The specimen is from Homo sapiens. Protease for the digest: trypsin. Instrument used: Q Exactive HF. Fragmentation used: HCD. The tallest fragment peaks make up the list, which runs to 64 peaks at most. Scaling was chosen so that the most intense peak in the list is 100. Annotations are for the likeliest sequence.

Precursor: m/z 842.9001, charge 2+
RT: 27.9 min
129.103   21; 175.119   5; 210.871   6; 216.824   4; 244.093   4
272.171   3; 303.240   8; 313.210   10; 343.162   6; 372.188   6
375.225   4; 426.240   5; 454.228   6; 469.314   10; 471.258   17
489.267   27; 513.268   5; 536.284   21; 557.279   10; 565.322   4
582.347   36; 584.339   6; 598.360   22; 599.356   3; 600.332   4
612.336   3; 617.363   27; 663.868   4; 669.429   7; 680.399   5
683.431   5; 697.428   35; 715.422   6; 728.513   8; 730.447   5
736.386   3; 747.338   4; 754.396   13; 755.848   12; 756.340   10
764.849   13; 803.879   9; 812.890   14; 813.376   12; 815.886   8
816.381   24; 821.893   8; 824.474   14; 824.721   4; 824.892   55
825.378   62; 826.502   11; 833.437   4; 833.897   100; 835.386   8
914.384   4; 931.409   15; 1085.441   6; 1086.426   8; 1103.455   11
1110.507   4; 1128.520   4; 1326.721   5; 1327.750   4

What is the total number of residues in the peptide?
It has 14 residues.

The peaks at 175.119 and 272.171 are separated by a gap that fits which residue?
The two peaks differ by 97.052; this matches proline (P), residue mass 97.053.

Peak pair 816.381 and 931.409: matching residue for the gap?
The gap equals 115.028 and corresponds to aspartate (D), which has a residue mass of 115.027.

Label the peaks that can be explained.
175.12 = y1; 272.17 = y2; 313.21 = b2; 557.28 = b4; 565.32 = y5-NH3; 582.35 = y5; 736.39 = y7-H2O; 747.34 = b13-NH3 2+; 754.40 = y7; 755.85 = b13 2+; 756.34 = y13-NH3 2+; 764.85 = y13 2+; 816.38 = b6; 833.90 = precursor-H2O 2+; 914.38 = b7-NH3; 931.41 = b7; 1085.44 = b9-H2O; 1086.43 = b9-NH3; 1103.46 = b9; 1110.51 = y10-H2O; 1128.52 = y10

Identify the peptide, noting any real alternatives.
{"RREDQMDGDGPRPR": "firm, 99%"}

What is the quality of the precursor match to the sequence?
The m/z calculates to 842.9003, so the error is -0.2 ppm.

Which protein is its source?
Surfeit locus protein 2 (SURF2, Q15527), residues 134 to 147.